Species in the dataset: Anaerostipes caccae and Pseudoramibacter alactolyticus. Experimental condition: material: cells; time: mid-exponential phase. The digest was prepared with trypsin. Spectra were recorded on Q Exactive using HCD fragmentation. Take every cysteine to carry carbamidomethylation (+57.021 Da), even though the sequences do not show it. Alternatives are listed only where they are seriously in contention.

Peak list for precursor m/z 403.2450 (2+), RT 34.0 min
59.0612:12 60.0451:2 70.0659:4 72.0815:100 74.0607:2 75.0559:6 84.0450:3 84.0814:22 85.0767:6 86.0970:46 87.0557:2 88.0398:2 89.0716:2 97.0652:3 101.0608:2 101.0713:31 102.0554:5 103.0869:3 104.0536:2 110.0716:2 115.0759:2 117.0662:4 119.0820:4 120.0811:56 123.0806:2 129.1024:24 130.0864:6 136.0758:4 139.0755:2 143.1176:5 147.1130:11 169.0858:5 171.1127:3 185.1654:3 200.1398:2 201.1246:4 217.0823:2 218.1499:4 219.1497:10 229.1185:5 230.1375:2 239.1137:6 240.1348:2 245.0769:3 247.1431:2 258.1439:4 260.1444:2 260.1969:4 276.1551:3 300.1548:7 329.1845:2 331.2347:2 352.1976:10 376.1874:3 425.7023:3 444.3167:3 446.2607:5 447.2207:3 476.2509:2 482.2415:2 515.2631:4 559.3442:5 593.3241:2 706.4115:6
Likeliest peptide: VFDLAIK (prob. 0.99)
Modified residues: none
Explained intensity: 64%
Backbone bonds with an ion: 6 of 6
Protein match: Iron-only hydrogenase maturation rSAM protein HydG (hydG, B0MAS3)
Residues: 68-74
Observed mass: 804.475 Da
What each peak is: 147.11 (y1 +K), 260.20 (y2 +I), 331.23 (y3 +A), 444.32 (y4 +L), 559.34 (y5 +D), 706.41 (y6 +F), 247.14 (b2 +VF), 129.10 (y1-H2O), 130.09 (y1-NH3), 219.15 (a2), 201.12 (internal DL-CO), 229.12 (internal DL), 300.15 (internal DLA), 376.19 (internal FDL), 447.22 (internal FDLA), 72.08 (V immonium), 84.08 (K-NH3 immonium), 86.10 (L/I immonium), 88.04 (D immonium), 120.08 (F immonium)